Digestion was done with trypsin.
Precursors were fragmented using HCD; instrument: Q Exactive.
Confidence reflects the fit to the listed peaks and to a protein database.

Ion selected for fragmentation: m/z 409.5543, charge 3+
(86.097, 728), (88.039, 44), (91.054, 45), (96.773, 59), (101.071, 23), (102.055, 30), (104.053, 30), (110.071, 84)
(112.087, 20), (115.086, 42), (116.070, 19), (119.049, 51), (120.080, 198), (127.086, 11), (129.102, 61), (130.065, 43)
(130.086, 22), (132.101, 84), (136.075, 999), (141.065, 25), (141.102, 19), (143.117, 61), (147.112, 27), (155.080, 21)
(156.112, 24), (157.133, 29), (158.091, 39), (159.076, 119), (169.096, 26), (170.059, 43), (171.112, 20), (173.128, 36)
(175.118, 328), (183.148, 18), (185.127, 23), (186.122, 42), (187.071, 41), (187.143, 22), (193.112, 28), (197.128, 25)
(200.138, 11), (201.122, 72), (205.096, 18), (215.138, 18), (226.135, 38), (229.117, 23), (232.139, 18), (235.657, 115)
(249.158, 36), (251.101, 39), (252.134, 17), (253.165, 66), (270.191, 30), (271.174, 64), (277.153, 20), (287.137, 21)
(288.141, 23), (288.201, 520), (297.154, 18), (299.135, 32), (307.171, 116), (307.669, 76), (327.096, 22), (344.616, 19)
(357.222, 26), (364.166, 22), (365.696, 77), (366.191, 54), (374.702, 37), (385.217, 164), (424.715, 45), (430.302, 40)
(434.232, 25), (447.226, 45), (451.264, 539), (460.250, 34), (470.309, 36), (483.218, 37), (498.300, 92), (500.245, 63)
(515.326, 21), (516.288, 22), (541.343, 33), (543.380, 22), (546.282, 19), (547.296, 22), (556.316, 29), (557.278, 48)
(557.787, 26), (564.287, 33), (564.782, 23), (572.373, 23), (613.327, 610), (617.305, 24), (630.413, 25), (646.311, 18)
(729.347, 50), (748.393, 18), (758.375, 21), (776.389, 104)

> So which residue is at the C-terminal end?
Arginine, symbol R.

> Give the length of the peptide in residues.
The peptide is 9 residues long.

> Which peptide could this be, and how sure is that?
IRDLDYYLR [strong, 85%]; LRDLDYYLR [very weak, 15%]
The sequence fits with Ile and with Leu.

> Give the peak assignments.
136.075,imm(Y)
86.097,imm(L/I)
613.327,b5
451.264,y3
288.201,y2
175.118,y1
385.217,b3
776.389,b6
498.300,b4
307.669,y4 2+
201.122,internal-DL-CO
253.165,b2-NH3
271.174,y2-NH3
500.245,internal-RDLD
729.347,y5
88.039,imm(D)
158.091,y1-NH3
226.135,y3 2+
249.158,internal-YL-CO
470.309,a4
270.191,b2
193.112,b3 2+
357.222,a3
229.117,internal-DL
758.375,b6-H2O
277.153,internal-YL
112.087,imm(R-NH3)
748.393,a6
127.086,b2-NH3 2+